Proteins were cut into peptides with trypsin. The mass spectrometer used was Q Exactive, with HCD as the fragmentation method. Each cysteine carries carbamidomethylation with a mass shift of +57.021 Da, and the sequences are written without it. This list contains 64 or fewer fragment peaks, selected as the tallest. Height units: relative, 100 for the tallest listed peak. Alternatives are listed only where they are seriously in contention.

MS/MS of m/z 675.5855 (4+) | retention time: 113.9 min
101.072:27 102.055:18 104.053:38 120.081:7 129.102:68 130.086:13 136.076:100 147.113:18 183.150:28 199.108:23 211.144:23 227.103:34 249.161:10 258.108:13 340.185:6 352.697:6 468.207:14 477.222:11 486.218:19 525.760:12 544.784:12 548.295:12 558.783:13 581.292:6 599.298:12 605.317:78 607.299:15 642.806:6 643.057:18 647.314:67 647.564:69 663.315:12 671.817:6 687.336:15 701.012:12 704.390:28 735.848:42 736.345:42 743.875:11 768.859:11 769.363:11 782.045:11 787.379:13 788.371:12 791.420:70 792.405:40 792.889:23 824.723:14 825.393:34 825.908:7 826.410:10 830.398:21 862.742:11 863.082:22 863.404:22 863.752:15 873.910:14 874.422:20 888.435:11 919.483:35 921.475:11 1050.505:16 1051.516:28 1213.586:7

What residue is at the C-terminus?
Lysine, i.e. K.

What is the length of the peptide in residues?
24 residues long.

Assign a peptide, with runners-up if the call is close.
{"LPEGTTPEKYLGAEYMQSVGNMRK": "secure"}

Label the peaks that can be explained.
101.07 → Q immonium
102.06 → E immonium
104.05 → M immonium
129.10 → y1-H2O
130.09 → y1-NH3
136.08 → Y immonium
147.11 → y1
183.15 → a2
199.11 → internal TP
211.14 → b2
227.10 → internal PE
258.11 → internal GAE
340.19 → b3
352.70 → y6^2
486.22 → internal PEGTT
525.76 → y9^2
548.30 → y4
558.78 → b10^2
581.29 → b6-H2O
599.30 → b6
605.32 → y5
607.30 → y10^2
647.31 → y23^4
647.56 → y23^4+i
663.32 → y11-NH3^2
671.82 → y11^2
701.01 → y18^3
704.39 → y6
735.85 → y13^2
736.35 → y13^2+i
743.88 → b14^2
787.38 → y21^3
791.42 → y7
825.39 → b8
830.40 → y22^3
862.74 → y23^3
863.08 → y23^3+i
873.91 → y15^2
919.48 → y8
1050.51 → y9
1213.59 → y10